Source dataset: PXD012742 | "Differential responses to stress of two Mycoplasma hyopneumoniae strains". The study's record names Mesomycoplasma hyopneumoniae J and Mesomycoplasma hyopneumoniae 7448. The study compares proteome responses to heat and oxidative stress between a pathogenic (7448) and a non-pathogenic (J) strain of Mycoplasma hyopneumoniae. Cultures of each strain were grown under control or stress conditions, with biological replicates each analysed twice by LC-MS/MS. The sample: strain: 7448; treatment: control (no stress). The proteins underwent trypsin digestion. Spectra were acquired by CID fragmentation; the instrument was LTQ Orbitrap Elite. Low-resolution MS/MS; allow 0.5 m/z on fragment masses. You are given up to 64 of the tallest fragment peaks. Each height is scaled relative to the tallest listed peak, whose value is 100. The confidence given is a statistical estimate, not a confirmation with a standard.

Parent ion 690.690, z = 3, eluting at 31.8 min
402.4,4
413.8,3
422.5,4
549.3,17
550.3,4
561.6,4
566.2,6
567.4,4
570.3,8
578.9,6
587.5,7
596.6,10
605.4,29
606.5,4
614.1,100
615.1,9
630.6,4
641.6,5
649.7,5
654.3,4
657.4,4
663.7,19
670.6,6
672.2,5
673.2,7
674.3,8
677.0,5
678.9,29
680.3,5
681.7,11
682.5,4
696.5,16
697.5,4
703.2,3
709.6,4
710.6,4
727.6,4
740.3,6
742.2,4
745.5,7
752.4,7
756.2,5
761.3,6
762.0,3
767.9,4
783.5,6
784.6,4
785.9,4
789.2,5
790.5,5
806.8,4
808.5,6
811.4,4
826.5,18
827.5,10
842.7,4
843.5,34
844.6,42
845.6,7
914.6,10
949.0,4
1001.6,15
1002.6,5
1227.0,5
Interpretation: EKSSQGQVPQSAFFFQVR - 0.99
Modified residues: none | Molecular formula: C93H140N26O28 | Calculated mass: 2069.0330 Da | Bond coverage: 9 of 17 | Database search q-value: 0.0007 | From protein: Adhesin like-protein P146 (MHP7448_0663, Q4A764) | Order not shown by the fragments: E1-G6, P9-Q10, Q16-R18
Fragment matches: {"y3": 402.4, "y4": 549.3, "y5": 696.5, "y6": 843.5, "y7": 914.6, "y8": 1001.6, "y10++": 614.1, "y11++": 663.7, "y12++": 727.6, "b7": 745.5, "b8": 844.6, "b11++": 578.9, "b13-H2O++": 678.9, "b11-H2O++ or b11-NH3++": 570.3, "y4 isotope": 550.3, "y5 isotope": 697.5, "b8 isotope": 845.6, "y8 isotope": 1002.6}